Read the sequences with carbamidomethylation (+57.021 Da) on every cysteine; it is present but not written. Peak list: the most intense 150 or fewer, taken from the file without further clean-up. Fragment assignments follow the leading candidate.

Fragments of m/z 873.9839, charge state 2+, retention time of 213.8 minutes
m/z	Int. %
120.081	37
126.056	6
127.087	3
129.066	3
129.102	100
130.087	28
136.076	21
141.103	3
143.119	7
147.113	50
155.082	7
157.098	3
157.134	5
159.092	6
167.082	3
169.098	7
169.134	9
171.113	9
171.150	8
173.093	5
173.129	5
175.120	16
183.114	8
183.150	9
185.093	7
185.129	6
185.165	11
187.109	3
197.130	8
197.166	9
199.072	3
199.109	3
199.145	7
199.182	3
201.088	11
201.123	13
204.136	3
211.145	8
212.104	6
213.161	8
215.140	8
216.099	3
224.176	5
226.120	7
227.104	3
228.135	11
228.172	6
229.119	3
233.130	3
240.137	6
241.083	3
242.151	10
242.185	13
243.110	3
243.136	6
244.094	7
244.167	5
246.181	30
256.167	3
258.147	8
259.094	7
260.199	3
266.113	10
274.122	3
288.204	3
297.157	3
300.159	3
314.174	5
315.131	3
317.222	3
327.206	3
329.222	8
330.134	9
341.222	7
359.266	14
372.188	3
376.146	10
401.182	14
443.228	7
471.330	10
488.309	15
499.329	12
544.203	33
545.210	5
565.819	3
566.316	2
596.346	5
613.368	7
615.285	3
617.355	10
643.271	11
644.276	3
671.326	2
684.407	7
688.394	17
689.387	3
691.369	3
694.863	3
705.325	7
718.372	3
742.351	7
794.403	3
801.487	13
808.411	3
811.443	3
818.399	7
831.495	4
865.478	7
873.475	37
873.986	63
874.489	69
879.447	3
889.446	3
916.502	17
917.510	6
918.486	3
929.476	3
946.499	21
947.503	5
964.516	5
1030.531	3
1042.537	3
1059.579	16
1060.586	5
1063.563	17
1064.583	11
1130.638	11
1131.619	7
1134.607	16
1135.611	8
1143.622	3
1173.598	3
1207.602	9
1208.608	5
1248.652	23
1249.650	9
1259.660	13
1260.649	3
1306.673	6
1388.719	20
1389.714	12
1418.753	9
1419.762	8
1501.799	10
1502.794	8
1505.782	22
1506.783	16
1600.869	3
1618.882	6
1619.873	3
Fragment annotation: 120.08 Imm-F, 129.10 y1-18, 130.09 y1-17, 143.12 GL-28 internal, 147.11 y1, 157.13 IA-28 internal, 171.11 GL internal, 173.09 AE-28 internal, 173.13 LS-28 internal, 183.11 LS-18 internal, 185.13 IA internal, 185.17 LV-28 internal, 201.09 AE internal, 201.12 LS internal, 213.16 LV internal, 215.14 EL-28 internal, 224.18 b2-18, 228.14 LN internal, 228.17 y2-18, 229.12 DI internal, 240.14 LSG-18 internal, 241.08 EE-18 internal, 242.19 b2, 243.14 EL internal, 246.18 y2, 258.15 LSG internal, 259.09 EE internal, 300.16 DIA internal, 314.17 IAE internal, 329.22 b3, 359.27 y3, 372.19 SGLN internal, 471.33 a5, 488.31 y4, 499.33 b5, 565.82 b11^2+, 566.32 b11^2+ M+1, 596.35 b6-17, 613.37 b6, 617.36 y5, 684.41 b7, 688.39 y6, 694.86 b13^2+, 801.49 y7, 865.48 prec-17^2+, 873.99 prec^2+, 874.49 prec^2+ M+1, 916.50 y8, 917.51 y8 M+1, 929.48 b9-17, 946.50 b9, 947.50 b9 M+1, 1059.58 b10, 1060.59 b10 M+1, 1063.56 y9, 1130.64 b11, 1134.61 y10, 1135.61 y10 M+1, 1248.65 y11, 1249.65 y11 M+1, 1259.66 b12, 1388.72 b13, 1389.71 b13 M+1, 1418.75 y13, 1419.76 y13 M+1, 1501.80 b14, 1502.79 b14 M+1, 1505.78 y14, 1506.78 y14 M+1, 1600.87 b15, 1618.88 y15, 1619.87 y15 M+1
Sequences that fit:
* KLSGLNAFDIAEELVK [almost certain, 99%]
Modified residues: none
Monoisotopic mass: 1745.9564 Da
Share of listed intensity explained: 67%
From protein: Methyl-CpG-binding domain protein 3 (MBD3, O95983)
Taxon: Homo sapiens
Measured neutral mass: 1745.953 Da

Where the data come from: Sample source (organism): Homo sapiens. Sample conditions: material: cell line; strain: JHOS4. The sample was digested using trypsin. Spectra were acquired by HCD fragmentation.